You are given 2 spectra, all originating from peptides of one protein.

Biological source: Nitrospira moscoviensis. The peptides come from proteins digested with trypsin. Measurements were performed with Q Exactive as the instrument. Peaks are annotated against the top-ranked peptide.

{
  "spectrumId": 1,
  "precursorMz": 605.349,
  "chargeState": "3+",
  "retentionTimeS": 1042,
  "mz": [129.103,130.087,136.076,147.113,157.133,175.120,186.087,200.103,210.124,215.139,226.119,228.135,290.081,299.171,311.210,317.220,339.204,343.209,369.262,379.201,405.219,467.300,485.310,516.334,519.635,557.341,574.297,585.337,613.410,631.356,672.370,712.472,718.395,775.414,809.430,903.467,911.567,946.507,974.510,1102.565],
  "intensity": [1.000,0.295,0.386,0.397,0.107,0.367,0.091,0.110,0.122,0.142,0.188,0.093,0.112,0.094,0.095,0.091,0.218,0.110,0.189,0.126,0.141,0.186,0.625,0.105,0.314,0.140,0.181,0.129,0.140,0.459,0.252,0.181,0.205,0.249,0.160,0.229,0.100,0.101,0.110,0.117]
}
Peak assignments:
y1 +K	147.113
y3 +GL	317.220
y5 +PA	485.310
y6 +K	613.410
y7 +V	712.472
y9 +AQ	911.567
b3 +RVL	369.262
b4 +F	516.334
b5 +D	631.356
b6 +S	718.395
b7 +G	775.414
b8 +Q	903.467
b9 +A	974.510
b10 +Q	1102.565
y1-H2O	129.103
y1-NH3	130.087
b7-H2O++	379.201
internal GQ	186.087
internal QA	200.103
internal PAG	226.119
internal QV	228.135
internal AQV	299.171
internal PAGL	339.204
Candidate sequences:
#1 RVLFDSGQAQVKPAGLK | 0.99

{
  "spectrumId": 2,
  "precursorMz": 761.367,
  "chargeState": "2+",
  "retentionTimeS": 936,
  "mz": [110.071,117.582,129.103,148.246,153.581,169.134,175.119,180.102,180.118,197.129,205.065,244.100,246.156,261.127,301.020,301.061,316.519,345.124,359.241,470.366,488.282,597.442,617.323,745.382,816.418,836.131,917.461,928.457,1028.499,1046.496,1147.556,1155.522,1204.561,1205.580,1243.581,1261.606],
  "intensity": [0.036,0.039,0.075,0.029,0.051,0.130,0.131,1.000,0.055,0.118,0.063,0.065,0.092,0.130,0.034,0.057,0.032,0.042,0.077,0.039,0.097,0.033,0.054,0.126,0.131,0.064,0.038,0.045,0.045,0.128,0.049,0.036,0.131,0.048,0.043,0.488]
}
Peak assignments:
y1 +R	175.119
y2 +A	246.156
y3 +I	359.241
y4 +E	488.282
y5 +E	617.323
y6 +Q	745.382
y7 +A	816.418
y8 +T	917.461
y9 +T[Formyl]	1046.496
y10 +T	1147.556
y11 +G	1204.561
y12 +G	1261.606
b2 +LM[Oxidation]	261.127
y9-H2O	1028.499
y12-H2O	1243.581
b2-CH4SO	197.129
internal M[Oxidation]G	205.065
Candidate sequences:
#1 LM[Oxidation]GGTT[Formyl]TAQEEIAR | 0.85
#2 LM[Oxidation]GGTTT[Formyl]AQEEIAR | 0.05
Same sequence; the site is what is uncertain.

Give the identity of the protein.
OmpA-like domain-containing protein (NITMOv2_2507, A0A0K2GD97).

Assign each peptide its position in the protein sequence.
LMGGTTTAQEEIAR (204-217), RVLFDSGQAQVKPAGLK (389-405).

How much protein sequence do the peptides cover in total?
31 of 513 residues, which is 6%.